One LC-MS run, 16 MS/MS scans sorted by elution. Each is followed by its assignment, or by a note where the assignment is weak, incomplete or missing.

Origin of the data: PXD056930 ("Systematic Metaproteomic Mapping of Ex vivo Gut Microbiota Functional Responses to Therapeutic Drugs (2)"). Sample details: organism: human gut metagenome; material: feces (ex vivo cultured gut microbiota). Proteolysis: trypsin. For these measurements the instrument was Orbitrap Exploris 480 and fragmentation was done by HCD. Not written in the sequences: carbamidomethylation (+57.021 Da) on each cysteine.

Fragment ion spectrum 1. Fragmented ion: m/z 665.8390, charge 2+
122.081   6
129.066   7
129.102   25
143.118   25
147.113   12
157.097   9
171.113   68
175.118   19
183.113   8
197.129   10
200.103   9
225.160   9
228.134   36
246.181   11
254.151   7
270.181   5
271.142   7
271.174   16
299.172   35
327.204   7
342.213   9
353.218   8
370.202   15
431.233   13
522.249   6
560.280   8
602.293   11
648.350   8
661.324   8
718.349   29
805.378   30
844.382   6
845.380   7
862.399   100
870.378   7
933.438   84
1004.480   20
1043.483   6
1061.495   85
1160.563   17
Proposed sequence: VAVGAAGSGTEANAR 0.99
Peaks accounted for: 129.066 -> GA internal, 129.102 -> VG-CO internal, 143.118 -> a2, 157.097 -> VG internal, 171.113 -> b2, 175.118 -> y1, 200.103 -> GAA internal, 228.134 -> AVG internal, 270.181 -> b3, 299.172 -> AVGA internal, 327.204 -> b4, 431.233 -> y4, 522.249 -> y12-H2O²⁺, 560.280 -> y5, 661.324 -> y6, 718.349 -> y7, 805.378 -> y8, 844.382 -> y9-H2O, 845.380 -> y9-NH3, 862.399 -> y9, 933.438 -> y10, 1004.480 -> y11, 1043.483 -> y12-H2O, 1061.495 -> y12, 1160.563 -> y13

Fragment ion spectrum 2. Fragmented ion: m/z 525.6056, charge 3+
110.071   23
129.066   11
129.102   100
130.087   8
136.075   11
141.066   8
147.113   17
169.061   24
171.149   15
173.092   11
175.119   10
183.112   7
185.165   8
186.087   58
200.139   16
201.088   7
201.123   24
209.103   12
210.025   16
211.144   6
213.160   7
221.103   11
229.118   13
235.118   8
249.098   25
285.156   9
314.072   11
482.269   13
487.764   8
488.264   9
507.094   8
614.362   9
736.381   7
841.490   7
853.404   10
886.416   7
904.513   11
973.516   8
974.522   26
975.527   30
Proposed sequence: VEAENGATAGKTDLAK 0.60
Peaks accounted for: 129.102 -> y1-H2O, 130.087 -> y1-NH3, 147.113 -> y1, 200.139 -> y2-H2O, 201.123 -> a2, 229.118 -> b2, 904.513 -> y9

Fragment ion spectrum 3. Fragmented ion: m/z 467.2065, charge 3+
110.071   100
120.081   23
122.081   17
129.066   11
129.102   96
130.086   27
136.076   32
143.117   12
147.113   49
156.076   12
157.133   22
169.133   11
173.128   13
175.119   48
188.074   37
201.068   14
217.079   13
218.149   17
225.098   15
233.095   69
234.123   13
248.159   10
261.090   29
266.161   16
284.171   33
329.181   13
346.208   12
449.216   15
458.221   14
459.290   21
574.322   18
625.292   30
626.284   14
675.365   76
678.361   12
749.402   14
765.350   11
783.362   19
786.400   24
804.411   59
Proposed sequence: MNFSHGTPEDHK 0.90
Peaks accounted for: 110.071 -> immonium H, 120.081 -> immonium F, 129.102 -> y1-H2O, 130.086 -> y1-NH3, 147.113 -> y1, 266.161 -> y2-H2O, 284.171 -> y2, 625.292 -> y5, 626.284 -> y11-NH3²⁺, 765.350 -> y7-H2O, 783.362 -> y7

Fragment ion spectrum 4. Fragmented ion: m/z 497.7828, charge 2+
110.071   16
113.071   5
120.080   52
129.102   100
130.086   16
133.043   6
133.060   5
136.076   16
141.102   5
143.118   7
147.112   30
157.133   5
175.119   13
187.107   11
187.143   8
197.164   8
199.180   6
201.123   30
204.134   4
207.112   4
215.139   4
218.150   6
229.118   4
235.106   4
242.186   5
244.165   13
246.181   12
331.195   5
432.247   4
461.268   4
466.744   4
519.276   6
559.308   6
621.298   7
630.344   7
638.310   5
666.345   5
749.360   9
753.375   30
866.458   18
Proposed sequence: KLSFSGEVK 0.99
Peaks accounted for: 120.080 -> immonium F, 129.102 -> y1-H2O, 130.086 -> y1-NH3, 147.112 -> y1, 242.186 -> b2, 246.181 -> y2, 432.247 -> y4, 519.276 -> y5, 666.345 -> y6, 753.375 -> y7, 866.458 -> y8

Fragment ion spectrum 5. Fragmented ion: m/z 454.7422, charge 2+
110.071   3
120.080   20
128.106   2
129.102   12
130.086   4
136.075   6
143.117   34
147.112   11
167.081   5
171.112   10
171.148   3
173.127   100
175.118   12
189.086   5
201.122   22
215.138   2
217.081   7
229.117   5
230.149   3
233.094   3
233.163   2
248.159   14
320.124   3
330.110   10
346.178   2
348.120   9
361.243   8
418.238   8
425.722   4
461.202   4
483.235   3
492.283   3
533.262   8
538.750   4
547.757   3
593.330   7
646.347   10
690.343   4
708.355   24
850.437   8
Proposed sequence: SLDTMLTK 0.99
Peaks accounted for: 129.102 -> y1-H2O, 130.086 -> y1-NH3, 147.112 -> y1, 173.127 -> a2, 189.086 -> DT-CO internal, 201.122 -> b2, 215.138 -> LT internal, 217.081 -> DT internal, 229.117 -> LD internal, 230.149 -> y2-H2O, 233.094 -> TM internal, 248.159 -> y2, 330.110 -> DTM-H2O internal, 346.178 -> TML internal, 348.120 -> DTM internal, 361.243 -> y3, 461.202 -> LDTM internal, 492.283 -> y4, 593.330 -> y5, 690.343 -> y6-H2O, 708.355 -> y6

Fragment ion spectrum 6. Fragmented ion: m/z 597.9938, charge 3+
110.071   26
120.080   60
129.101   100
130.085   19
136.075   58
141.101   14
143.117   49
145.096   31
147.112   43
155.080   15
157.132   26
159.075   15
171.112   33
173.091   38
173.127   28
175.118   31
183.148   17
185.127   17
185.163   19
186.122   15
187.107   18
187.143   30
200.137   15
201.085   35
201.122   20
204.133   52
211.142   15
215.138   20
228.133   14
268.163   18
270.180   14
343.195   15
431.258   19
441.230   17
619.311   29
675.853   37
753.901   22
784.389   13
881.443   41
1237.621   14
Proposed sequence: ATIGVIGNGDHNLVNIGK 0.90
Peaks accounted for: 110.071 -> immonium H, 129.101 -> y1-H2O, 130.085 -> y1-NH3, 145.096 -> a2, 147.112 -> y1, 155.080 -> b2-H2O, 173.091 -> b2, 186.122 -> y2-H2O, 187.107 -> y2-NH3, 204.133 -> y2, 268.163 -> b3-H2O, 270.180 -> IGV internal, 343.195 -> b4, 431.258 -> y4, 619.311 -> y12²⁺, 675.853 -> y13²⁺, 753.901 -> y15²⁺, 1237.621 -> y12

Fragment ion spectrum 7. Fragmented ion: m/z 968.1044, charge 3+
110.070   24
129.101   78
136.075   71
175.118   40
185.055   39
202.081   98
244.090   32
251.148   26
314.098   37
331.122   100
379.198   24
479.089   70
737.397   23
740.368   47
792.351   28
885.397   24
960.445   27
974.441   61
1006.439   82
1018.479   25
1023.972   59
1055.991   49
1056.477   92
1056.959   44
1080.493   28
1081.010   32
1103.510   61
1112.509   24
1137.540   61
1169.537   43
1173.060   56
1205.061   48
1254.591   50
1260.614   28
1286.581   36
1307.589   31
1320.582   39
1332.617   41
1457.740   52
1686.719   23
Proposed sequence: SNEYANLVGGERYEPDEENPM(ox)LGFR 0.90
Peaks accounted for: 136.075 -> immonium Y, 175.118 -> y1, 185.055 -> b2-NH3, 202.081 -> b2, 244.090 -> NE internal, 314.098 -> b3-NH3, 331.122 -> b3, 792.351 -> b7, 974.441 -> y17-CH4SO²⁺, 1006.439 -> y17²⁺, 1103.510 -> y19-H2O²⁺, 1112.509 -> y19²⁺, 1137.540 -> y20-CH4SO²⁺, 1169.537 -> y20²⁺, 1173.060 -> y21-CH4SO²⁺, 1205.061 -> y21²⁺, 1254.591 -> y22-CH4SO²⁺, 1286.581 -> y22²⁺, 1320.582 -> y11

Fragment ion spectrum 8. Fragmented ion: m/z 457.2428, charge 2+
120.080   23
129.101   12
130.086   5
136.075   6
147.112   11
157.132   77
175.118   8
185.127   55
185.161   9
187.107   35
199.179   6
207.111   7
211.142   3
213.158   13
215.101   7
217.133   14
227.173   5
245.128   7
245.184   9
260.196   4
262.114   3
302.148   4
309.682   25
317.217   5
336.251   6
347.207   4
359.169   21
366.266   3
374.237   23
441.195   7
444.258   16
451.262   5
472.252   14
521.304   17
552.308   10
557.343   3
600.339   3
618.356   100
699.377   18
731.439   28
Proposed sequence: DVFTYLR 0.90
Peaks accounted for: 120.080 -> immonium F, 136.075 -> immonium Y, 175.118 -> y1, 187.107 -> a2, 215.101 -> b2, 451.262 -> y3, 552.308 -> y4, 699.377 -> y5

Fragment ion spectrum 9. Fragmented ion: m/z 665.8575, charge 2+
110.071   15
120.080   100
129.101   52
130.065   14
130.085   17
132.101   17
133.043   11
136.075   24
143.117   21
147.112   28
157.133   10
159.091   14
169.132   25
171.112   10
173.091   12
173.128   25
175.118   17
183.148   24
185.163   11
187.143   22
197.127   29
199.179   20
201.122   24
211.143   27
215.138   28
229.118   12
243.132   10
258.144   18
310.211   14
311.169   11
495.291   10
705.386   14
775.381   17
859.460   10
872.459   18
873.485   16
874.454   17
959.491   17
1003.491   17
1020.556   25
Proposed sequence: LTIEVAAEDLEK 0.90
Peaks accounted for: 129.101 -> y1-H2O, 130.085 -> y1-NH3, 147.112 -> y1, 187.143 -> a2, 197.127 -> b2-H2O, 215.138 -> b2, 258.144 -> y2-H2O, 310.211 -> b3-H2O, 775.381 -> y7, 874.454 -> y8, 1003.491 -> y9

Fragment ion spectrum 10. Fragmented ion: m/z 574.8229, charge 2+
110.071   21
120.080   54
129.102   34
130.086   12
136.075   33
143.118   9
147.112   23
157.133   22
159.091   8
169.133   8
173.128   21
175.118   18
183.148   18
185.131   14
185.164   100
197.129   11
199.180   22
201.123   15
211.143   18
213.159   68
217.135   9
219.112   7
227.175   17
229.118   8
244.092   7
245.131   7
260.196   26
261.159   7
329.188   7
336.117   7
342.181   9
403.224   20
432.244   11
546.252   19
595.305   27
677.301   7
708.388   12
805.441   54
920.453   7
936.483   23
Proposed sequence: VIMPLYGDLK 0.99
Peaks accounted for: 129.102 -> y1-H2O, 130.086 -> y1-NH3, 136.075 -> immonium Y, 147.112 -> y1, 183.148 -> PL-CO internal, 185.164 -> a2, 201.123 -> DL-CO internal, 211.143 -> PL internal, 213.159 -> b2, 217.135 -> IM-CO internal, 229.118 -> DL internal, 245.131 -> IM internal, 260.196 -> y2, 336.117 -> YGD internal, 342.181 -> IMP internal, 403.224 -> y7²⁺, 432.244 -> y4, 546.252 -> PLYGD internal, 595.305 -> y5, 708.388 -> y6, 805.441 -> y7, 936.483 -> y8

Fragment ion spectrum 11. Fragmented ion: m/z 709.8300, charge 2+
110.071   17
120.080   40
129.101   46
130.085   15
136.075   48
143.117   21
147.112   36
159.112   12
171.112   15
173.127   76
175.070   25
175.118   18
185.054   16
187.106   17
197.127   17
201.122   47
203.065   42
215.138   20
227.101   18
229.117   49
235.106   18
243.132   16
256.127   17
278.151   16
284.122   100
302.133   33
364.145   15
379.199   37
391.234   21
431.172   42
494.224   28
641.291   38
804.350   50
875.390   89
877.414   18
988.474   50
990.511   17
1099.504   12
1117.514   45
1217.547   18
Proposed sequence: DSVEIAYFDTMK 0.99
Peaks accounted for: 120.080 -> immonium F, 129.101 -> y1-H2O, 130.085 -> y1-NH3, 136.075 -> immonium Y, 147.112 -> y1, 159.112 -> SV-CO internal, 175.070 -> a2, 185.054 -> b2-H2O, 187.106 -> SV internal, 201.122 -> VE-CO internal, 203.065 -> b2, 215.138 -> EI-CO internal, 229.117 -> VE internal, 235.106 -> AY internal, 243.132 -> EI internal, 278.151 -> y2, 284.122 -> b3-H2O, 302.133 -> b3, 364.145 -> FDT internal, 379.199 -> y3, 431.172 -> b4, 494.224 -> y4, 641.291 -> y5, 804.350 -> y6, 875.390 -> y7, 988.474 -> y8, 1099.504 -> y9-H2O, 1117.514 -> y9

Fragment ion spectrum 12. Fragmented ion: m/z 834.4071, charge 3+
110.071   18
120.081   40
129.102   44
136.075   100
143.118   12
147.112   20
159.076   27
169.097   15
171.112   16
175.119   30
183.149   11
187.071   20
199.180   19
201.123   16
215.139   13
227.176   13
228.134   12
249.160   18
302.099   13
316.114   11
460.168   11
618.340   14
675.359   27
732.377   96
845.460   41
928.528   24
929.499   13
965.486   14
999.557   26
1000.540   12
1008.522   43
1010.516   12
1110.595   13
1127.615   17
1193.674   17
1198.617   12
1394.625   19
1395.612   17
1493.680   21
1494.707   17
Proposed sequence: DADTGIAAIDHGADAVYIGGPAFGAR 0.90
Peaks accounted for: 110.071 -> immonium H, 120.081 -> immonium F, 136.075 -> immonium Y, 143.118 -> GI-CO internal, 159.076 -> a2, 169.097 -> PA internal, 171.112 -> GI internal, 175.119 -> y1, 187.071 -> b2, 228.134 -> IGG internal, 302.099 -> b3, 460.168 -> b5, 618.340 -> y6, 675.359 -> y7, 732.377 -> y8, 845.460 -> y9, 1008.522 -> y10, 1394.625 -> b15, 1493.680 -> b16

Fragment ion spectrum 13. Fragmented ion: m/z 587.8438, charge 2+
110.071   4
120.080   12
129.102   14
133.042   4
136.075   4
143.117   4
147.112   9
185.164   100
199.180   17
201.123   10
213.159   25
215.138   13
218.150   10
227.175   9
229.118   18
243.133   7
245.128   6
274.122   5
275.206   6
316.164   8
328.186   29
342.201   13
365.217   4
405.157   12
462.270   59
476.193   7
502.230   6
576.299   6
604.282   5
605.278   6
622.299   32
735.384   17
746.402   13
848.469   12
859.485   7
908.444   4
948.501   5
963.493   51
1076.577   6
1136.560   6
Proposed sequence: IILQLFDNAK 0.90
Peaks accounted for: 120.080 -> immonium F, 129.102 -> y1-H2O, 147.112 -> y1, 199.180 -> a2, 201.123 -> y2-NH3, 218.150 -> y2, 227.175 -> b2, 948.501 -> y8
Probable co-eluting peptide: VIDLICPFAK/2 at m/z 588.33, with 213.159 -> b2, 328.186 -> b3, 365.217 -> y3, 462.270 -> y4, 622.299 -> y5, 735.384 -> y6, 848.469 -> y7, 963.493 -> y8, 1076.577 -> y9

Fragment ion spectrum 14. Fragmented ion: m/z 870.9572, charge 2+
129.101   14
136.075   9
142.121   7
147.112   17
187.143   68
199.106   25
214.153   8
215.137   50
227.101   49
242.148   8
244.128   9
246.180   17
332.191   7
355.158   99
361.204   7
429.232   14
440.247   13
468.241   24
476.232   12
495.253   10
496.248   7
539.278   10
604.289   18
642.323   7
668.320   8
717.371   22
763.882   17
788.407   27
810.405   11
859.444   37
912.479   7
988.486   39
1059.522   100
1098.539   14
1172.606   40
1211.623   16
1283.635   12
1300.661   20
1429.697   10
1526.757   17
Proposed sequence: LTPEQIAEAALQDDVK 0.99
Peaks accounted for: 129.101 -> y1-H2O, 147.112 -> y1, 187.143 -> a2, 199.106 -> TP internal, 214.153 -> QI-CO internal, 215.137 -> b2, 227.101 -> PE internal, 242.148 -> QI internal, 246.180 -> y2, 355.158 -> PEQ internal, 361.204 -> y3, 468.241 -> PEQI internal, 476.232 -> y4, 539.278 -> PEQIA internal, 604.289 -> y5, 642.323 -> y12-NH3²⁺, 668.320 -> PEQIAE internal, 717.371 -> y6, 763.882 -> y14²⁺, 788.407 -> y7, 859.444 -> y8, 988.486 -> y9, 1059.522 -> y10, 1172.606 -> y11, 1283.635 -> y12-NH3, 1300.661 -> y12, 1429.697 -> y13, 1526.757 -> y14

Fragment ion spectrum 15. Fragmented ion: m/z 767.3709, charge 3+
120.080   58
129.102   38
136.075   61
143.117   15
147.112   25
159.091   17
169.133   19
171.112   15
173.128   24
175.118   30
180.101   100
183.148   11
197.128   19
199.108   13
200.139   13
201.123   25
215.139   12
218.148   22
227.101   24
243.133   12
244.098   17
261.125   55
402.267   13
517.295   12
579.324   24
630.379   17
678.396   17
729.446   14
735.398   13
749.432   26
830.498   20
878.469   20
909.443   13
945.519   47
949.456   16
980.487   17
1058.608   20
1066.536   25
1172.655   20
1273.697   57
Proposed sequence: SIECIEYPELGMEAVYQIR 0.90
Peaks accounted for: 136.075 -> immonium Y, 173.128 -> a2, 175.118 -> y1, 201.123 -> b2, 579.324 -> y4, 678.396 -> y5, 749.432 -> y6, 878.469 -> y7, 1066.536 -> y9

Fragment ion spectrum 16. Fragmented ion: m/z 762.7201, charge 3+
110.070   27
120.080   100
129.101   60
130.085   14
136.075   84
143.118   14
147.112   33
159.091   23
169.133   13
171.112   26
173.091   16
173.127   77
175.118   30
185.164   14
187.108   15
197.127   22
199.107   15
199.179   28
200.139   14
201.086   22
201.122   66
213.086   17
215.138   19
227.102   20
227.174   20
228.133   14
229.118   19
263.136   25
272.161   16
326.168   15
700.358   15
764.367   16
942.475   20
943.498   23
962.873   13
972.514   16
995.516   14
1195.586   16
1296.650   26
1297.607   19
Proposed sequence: SLAESFAANVTAELDNAGLAHGK 0.90
Peaks accounted for: 110.070 -> immonium H, 120.080 -> immonium F, 129.101 -> y1-H2O, 130.085 -> y1-NH3, 147.112 -> y1, 173.127 -> a2, 187.108 -> y2-NH3, 201.122 -> b2, 272.161 -> b3, 995.516 -> y10, 1195.586 -> y12, 1296.650 -> y13